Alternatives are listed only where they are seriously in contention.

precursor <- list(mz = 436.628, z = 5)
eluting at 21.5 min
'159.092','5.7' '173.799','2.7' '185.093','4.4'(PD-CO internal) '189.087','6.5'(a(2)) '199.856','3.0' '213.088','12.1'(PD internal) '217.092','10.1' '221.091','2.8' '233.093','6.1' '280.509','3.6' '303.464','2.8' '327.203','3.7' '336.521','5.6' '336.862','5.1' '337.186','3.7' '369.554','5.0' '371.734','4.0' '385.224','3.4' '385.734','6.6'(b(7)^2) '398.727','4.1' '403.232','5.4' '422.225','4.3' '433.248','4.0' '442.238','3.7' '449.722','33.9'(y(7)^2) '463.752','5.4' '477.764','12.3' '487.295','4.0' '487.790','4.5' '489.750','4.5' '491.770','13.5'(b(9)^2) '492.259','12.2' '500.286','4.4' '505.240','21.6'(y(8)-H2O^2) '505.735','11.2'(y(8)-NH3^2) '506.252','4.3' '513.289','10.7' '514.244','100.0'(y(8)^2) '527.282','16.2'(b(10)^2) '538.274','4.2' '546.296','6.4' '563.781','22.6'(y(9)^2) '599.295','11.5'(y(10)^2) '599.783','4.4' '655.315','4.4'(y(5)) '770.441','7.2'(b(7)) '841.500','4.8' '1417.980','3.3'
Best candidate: SEVRKAVPDAVESRYSRTE
P(correct): 0.90
Also possible: none
Mods: none
Backbone bonds with an ion: 6 of 18
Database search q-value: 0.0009
Protein: Platelet endothelial cell adhesion molecule (PECAM1, P16284)
Organism: Homo sapiens

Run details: The sample is from Homo sapiens. Sample details: material: blood serum; clinical group: healthy; extract: endogenous peptides (below 10 kDa ultrafiltrate, C18 desalted). No protease was added before measurement. Instrument for these spectra: Q Exactive HF.